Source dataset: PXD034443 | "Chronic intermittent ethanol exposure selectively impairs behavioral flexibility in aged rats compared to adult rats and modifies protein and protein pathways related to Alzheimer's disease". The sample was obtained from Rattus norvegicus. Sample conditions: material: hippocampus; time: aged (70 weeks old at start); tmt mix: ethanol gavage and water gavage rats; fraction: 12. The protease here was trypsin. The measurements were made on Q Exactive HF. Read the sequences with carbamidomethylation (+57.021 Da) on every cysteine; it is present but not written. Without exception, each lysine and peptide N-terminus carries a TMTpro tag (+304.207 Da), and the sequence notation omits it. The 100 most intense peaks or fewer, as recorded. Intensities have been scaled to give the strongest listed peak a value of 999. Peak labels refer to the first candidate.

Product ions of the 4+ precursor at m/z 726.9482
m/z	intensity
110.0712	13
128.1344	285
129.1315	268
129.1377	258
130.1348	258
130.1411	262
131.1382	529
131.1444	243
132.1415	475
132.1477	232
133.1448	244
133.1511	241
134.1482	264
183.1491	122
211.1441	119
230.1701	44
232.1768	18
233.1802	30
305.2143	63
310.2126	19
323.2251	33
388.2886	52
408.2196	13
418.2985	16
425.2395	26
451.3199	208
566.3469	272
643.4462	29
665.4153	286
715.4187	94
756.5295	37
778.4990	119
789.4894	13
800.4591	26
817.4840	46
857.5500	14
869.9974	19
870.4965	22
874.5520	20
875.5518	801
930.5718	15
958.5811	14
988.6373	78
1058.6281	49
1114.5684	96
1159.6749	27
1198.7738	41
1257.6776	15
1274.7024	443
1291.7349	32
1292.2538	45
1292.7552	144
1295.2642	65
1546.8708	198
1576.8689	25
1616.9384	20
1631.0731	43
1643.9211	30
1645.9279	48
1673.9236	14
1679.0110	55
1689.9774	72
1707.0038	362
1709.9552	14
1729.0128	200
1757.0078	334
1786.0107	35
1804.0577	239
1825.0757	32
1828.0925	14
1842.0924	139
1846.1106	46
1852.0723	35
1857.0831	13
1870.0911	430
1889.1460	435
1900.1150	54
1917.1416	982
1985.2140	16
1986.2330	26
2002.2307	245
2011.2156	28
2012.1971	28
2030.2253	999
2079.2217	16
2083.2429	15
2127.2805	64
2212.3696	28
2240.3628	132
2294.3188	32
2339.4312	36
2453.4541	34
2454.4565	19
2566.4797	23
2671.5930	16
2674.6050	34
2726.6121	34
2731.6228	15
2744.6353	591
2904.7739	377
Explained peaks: 451.3199 [y1 +K], 566.3469 [y2 +D], 665.4153 [y3 +V], 778.4990 [y4 +L], 875.5518 [y5 +P], 988.6373 [y6 +I], 1198.7738 [y8 +PI], 1631.0731 [y9 +K], 418.2985 [b1 +L], 817.4840 [b4 +RNE], 930.5718 [b5 +L], 1058.6281 [b6 +Q], 1159.6749 [b7 +T], 1274.7024 [b8 +D], 1707.0038 [b9 +K], 1804.0577 [b10 +P], 1917.1416 [b11 +I], 2030.2253 [b12 +I], 2127.2805 [b13 +P], 2240.3628 [b14 +L], 2339.4312 [b15 +V], 800.4591 [b4-NH3], 1257.6776 [b8-NH3], 1689.9774 [b9-NH3], 1900.1150 [b11-NH3], 789.4894 [a4], 1679.0110 [a9], 1889.1460 [a11], 2002.2307 [a12], 2212.3696 [a14], 2904.7739 [precursor], 183.1491 [int. PI-CO], 211.1441 [int. PI], 310.2126 [int. PLV], 425.2395 [int. PLVD], 643.4462 [int. KPI], 756.5295 [int. KPII], 305.2143 [whole tag], 128.1344 [tag reporter], 129.1315 [tag reporter], 129.1377 [tag reporter], 130.1348 [tag reporter], 130.1411 [tag reporter], 131.1382 [tag reporter], 131.1444 [tag reporter], 132.1415 [tag reporter], 132.1477 [tag reporter], 133.1448 [tag reporter], 133.1511 [tag reporter], 134.1482 [tag reporter]
Sequence: LRNELQTDKPIIPLVDK
Probability correct: 99%
PTMs: only the fixed ones
Molecular formula: C113[13C]21H229N27[15N]6O36
Cleavages seen: 14 of 16
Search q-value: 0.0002
Measured neutral mass: 2903.764 Da